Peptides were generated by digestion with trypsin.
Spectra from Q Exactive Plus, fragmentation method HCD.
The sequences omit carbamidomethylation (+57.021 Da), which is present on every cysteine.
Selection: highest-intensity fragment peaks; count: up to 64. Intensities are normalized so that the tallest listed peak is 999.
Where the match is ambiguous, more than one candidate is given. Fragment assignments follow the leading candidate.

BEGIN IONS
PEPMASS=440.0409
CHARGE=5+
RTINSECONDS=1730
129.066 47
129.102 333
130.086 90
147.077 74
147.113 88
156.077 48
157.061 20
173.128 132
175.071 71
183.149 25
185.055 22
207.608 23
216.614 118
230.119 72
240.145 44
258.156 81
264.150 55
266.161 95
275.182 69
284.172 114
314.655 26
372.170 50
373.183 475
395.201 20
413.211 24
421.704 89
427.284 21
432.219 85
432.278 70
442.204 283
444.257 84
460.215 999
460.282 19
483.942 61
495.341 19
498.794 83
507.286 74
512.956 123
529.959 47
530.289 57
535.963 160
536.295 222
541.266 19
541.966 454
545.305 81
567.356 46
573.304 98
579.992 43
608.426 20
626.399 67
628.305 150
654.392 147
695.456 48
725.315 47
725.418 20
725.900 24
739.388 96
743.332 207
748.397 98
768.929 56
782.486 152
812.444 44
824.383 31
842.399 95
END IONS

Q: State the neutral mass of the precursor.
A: It comes to 2195.168 Da, via (m/z − 1.00728) × 5.

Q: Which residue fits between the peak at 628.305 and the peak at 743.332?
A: The spacing of 115.027 matches aspartate (D), whose residue mass is 115.027.

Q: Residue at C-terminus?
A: Lysine [K].

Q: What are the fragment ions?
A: 147.113 y1; 284.172 y2; 413.211 y3; 628.305 y5; 314.655 y5++; 743.332 y6; 372.170 y6++; 842.399 y7; 421.704 y7++; 725.418 y12++; 483.942 y12+++; 768.929 y13++; 512.956 y13+++; 812.444 y14++; 541.966 y14+++; 258.156 b2; 373.183 b3; 460.215 b4; 573.304 b5; 129.102 y1-H2O; 130.086 y1-NH3; 266.161 y2-H2O; 395.201 y3-H2O; 725.315 y6-H2O; 824.383 y7-H2O; 240.145 b2-H2O; 442.204 b4-H2O; 432.219 a4; 545.305 a5; 147.077 internal SS-CO; 157.061 internal SS-H2O; 175.071 internal SS; 444.257 internal SSLR; 495.341 internal RPIK

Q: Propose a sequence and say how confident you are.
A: RTDSLSSLRPIKVDSQEHK
Posterior probability: 99%

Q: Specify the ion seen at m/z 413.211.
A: m/z 413.211 = y3; the last 3 residues (EHK), charge 1+.

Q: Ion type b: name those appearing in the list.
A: b2, b3, b4 and b5.

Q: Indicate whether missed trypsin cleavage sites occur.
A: Yes; the enzyme missed 2, after R1 and K12.